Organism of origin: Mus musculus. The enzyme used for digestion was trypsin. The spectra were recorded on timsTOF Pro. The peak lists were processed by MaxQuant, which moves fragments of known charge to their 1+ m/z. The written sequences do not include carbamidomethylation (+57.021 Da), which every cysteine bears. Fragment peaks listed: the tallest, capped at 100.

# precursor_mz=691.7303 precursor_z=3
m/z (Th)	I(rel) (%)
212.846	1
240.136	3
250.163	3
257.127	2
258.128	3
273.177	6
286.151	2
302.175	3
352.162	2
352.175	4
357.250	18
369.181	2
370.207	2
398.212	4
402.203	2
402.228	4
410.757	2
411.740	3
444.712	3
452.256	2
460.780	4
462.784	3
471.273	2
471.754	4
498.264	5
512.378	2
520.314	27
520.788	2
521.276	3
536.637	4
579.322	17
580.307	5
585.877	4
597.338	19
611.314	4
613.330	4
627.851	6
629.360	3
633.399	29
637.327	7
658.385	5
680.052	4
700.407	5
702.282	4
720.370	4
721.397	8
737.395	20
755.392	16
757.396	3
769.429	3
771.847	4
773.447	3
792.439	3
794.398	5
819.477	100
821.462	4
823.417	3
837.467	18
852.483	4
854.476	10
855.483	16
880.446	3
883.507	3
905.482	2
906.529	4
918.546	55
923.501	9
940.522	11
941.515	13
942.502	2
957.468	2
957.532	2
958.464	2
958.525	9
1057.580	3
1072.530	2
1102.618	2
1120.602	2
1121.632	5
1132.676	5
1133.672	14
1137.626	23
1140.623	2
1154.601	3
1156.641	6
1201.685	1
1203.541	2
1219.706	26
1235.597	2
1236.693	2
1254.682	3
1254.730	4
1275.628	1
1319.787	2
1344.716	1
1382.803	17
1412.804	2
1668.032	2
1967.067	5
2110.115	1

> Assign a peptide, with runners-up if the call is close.
QLQQVGTVSK(hib)VWIYPIK
Reliability: 0.90
Alternatives: none in contention

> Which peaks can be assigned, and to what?
int. QQ: 257.127
y3: 357.250
b3: 370.207
b4: 498.264
y4: 520.314
b5-H2O: 579.322
b5-NH3: 580.307
b5: 597.338
b11²⁺: 627.851
y5: 633.399
b6-NH3: 637.327
b7-H2O: 737.395
b7: 755.392
y6: 819.477
y14²⁺: 852.483
b8: 854.476
y7: 918.546
b9-H2O: 923.501
b9: 941.515
y8: 1132.676
b10-H2O: 1137.626
y9-H2O: 1201.685
y9: 1219.706
b11-H2O: 1236.693
b11: 1254.682

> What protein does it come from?
Mitochondrial amidoxime reducing component 2 (Mtarc2, Q922Q1), residues 50 to 66.

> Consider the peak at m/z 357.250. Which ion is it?
The ion y3 accounts for m/z 357.250: the last 3 residues (PIK), charge 1+.

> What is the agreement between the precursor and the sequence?
The calculated m/z equals 691.7296; accordingly, the error equals +1.0 ppm.